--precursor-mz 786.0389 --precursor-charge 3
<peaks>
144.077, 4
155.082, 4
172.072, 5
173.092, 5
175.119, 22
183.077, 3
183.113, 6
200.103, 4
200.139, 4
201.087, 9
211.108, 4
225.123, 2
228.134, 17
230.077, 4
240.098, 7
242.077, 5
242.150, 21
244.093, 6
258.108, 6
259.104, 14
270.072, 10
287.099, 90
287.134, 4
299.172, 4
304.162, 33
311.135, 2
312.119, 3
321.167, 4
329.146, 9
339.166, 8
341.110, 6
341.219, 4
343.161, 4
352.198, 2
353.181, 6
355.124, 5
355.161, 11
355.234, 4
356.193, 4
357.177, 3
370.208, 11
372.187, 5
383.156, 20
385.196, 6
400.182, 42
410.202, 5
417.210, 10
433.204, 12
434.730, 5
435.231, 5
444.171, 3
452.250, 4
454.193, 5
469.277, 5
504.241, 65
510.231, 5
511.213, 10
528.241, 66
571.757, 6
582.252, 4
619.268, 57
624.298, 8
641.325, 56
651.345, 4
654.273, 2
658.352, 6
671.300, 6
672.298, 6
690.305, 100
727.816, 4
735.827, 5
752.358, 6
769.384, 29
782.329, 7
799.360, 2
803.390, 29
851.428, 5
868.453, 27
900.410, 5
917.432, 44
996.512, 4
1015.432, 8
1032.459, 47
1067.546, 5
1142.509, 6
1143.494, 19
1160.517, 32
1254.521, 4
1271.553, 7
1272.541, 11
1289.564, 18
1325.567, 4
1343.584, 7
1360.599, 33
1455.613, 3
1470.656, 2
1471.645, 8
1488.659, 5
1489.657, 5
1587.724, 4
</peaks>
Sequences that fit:
1. [Carbamidomethyl]-NDLQLQVQAEQDNLADAEER (70%)
2. ND[Carbamidomethyl]LQLQVQAEQDNLADAEER (5%)
The site of the modification is ambiguous.
Precursor neutral mass: 2355.095 Da
Labelled peaks, assuming the first: 144.08 is a1; 172.07 is b1; 173.09 is internal-AE-CO; 175.12 is y1; 183.08 is internal-AE-H2O; 200.10 is internal-QA; 200.14 is internal-QV-CO; 201.09 is internal-AE; 228.13 is internal-QV; 230.08 is internal-DN; 240.10 is internal-EQ-H2O; 242.15 is internal-LQ; 244.09 is internal-QD; 258.11 is internal-EQ; 259.10 is a2; 270.07 is b2-NH3; 287.10 is b2; 287.13 is y2-NH3; 299.17 is internal-VQA; 304.16 is y2; 311.14 is internal-QAE-H2O; 329.15 is internal-QAE; 341.22 is internal-LQV; 343.16 is internal-DNL; 355.23 is internal-LQL; 356.19 is internal-QVQ; 357.18 is internal-DLQ; 370.21 is internal-QLQ; 372.19 is a3; 383.16 is b3-NH3; 400.18 is b3; 433.20 is y3; 444.17 is internal-AEQD; 469.28 is internal-QLQV; 504.24 is y4; 510.23 is b4-H2O; 511.21 is b4-NH3; 528.24 is b4; 571.76 is y10-H2O²⁺; 619.27 is y5; 624.30 is b5-NH3; 641.33 is b5; 672.30 is y6-H2O; 690.31 is y6; 735.83 is y13-H2O²⁺; 752.36 is b6-NH3; 769.38 is b6; 803.39 is y7; 851.43 is b7-NH3; 868.45 is b7; 900.41 is y8-NH3; 917.43 is y8; 996.51 is b8; 1015.43 is y9-NH3; 1032.46 is y9; 1067.55 is b9; 1142.51 is y10-H2O; 1143.49 is y10-NH3; 1160.52 is y10; 1271.55 is y11-H2O; 1272.54 is y11-NH3; 1289.56 is y11; 1360.60 is y12; 1470.66 is y13-H2O; 1488.66 is y13; 1489.66 is y13 iso1; 1587.72 is y14

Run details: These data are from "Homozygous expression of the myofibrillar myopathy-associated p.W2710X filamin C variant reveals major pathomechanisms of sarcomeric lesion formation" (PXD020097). Sample organism: Mus musculus. Recorded for this sample: material: soleus muscle fiber sarcoplasm, laser-microdissected; extract: tryptic digest. The digest was prepared with trypsin. The data come from Q Exactive.